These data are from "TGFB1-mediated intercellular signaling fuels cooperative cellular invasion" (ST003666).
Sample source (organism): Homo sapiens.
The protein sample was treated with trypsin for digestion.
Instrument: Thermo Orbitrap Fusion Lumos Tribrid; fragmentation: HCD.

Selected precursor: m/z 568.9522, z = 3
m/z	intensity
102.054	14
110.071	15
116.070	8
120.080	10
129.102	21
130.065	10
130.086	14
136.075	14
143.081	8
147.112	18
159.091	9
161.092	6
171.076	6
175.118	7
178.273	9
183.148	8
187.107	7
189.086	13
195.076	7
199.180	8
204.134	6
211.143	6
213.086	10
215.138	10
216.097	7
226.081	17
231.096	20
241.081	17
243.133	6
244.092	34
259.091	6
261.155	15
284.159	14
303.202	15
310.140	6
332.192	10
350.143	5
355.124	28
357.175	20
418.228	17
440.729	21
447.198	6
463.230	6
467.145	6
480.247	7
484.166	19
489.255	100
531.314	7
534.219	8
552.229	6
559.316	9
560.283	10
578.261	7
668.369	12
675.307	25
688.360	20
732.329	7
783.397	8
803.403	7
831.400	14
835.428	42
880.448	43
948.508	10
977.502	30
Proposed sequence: EENEILPPDHLN[Deamidated]GVK
Probability: 0.99
Other contenders: none close
Mods: deamidation on N12; Elemental formula: C74H117N19O27; Monoisotopic mass: 1703.8366 Da; Mass error: -1.1 ppm; Explained intensity: 67%; Backbone bonds with an ion: 9 of 14; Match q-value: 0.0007; Source protein: 45 kDa calcium-binding protein (SDF4, Q9BRK5); Location: 52-66; Precursor neutral mass: 1703.835 Da; Residues whose order the peaks leave open: N3-L6, G13-V14
Interpreted peaks: 102.05 -> a1; 110.07 -> immonium H; 129.10 -> y1-H2O; 130.09 -> y1-NH3; 147.11 -> y1; 183.15 -> int. LP-CO; 211.14 -> int. LP; 213.09 -> int. PD; 215.14 -> int. EI-CO; 216.10 -> int. EN-CO; 226.08 -> int. EN-H2O; 231.10 -> a2; 241.08 -> b2-H2O; 243.13 -> int. EI; 244.09 -> int. EN; 259.09 -> b2; 303.20 -> y3; 310.14 -> int. PPD; 350.14 -> int. PDH; 355.12 -> b3-H2O; 357.18 -> int. NEI; 418.23 -> y4; 440.73 -> y8^2; 447.20 -> int. PPDH; 463.23 -> int. PDHL; 480.25 -> y9-H2O^2; 484.17 -> b4-H2O; 489.26 -> y9^2; 531.31 -> y5; 560.28 -> int. PPDHL; 668.37 -> y6; 675.31 -> int. PPDHLN[Deamidated]; 783.40 -> y7; 880.45 -> y8; 977.50 -> y9